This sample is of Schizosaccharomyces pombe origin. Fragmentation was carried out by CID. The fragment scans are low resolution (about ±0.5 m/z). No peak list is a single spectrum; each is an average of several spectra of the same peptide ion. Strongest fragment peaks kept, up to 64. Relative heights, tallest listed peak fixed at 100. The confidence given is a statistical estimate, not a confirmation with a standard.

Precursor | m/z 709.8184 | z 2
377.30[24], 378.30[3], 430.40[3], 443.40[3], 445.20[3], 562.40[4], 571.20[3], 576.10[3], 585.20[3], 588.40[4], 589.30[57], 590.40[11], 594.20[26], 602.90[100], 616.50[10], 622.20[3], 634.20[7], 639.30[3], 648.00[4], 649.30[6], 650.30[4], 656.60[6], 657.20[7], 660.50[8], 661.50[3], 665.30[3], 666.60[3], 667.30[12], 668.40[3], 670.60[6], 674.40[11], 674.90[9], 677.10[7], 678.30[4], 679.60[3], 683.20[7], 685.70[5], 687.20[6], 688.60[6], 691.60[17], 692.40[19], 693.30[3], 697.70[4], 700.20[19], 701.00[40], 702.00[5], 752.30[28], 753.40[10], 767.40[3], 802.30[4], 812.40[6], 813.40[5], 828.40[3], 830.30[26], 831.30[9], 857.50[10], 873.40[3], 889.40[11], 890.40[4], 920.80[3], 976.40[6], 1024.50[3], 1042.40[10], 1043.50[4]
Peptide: VDGGNSHYPDTTR, secure
Mods: none; Calculated monoisotopic mass: 1417.6222 Da; Bonds covered: 7 of 12; Protein: 6-phosphogluconate dehydrogenase, decarboxylating (SPBC660.16, P78812); Stretches of unproven order: G3-N5, P9-D10, T11-R13
Marked peaks: 602.90: y_11^2, 589.30: y_5, 701.00: parent-H2O^2, 752.30: y_6, 830.30: b_8, 377.30: y_3, 667.30: b_7, 590.40: y_5 13C, 889.40: y_7, 753.40: y_6 13C, 1042.40: b_10, 831.30: b_8 13C, 660.50: y_12^2, 812.40: b_8-H2O, 649.30: b_7-H2O, 976.40: y_8, 1043.50: b_10 13C, 802.30: a_8, 890.40: y_7 13C, 639.30: a_7, 445.20: y_7^2, 668.40: b_7 13C, 378.30: y_3 13C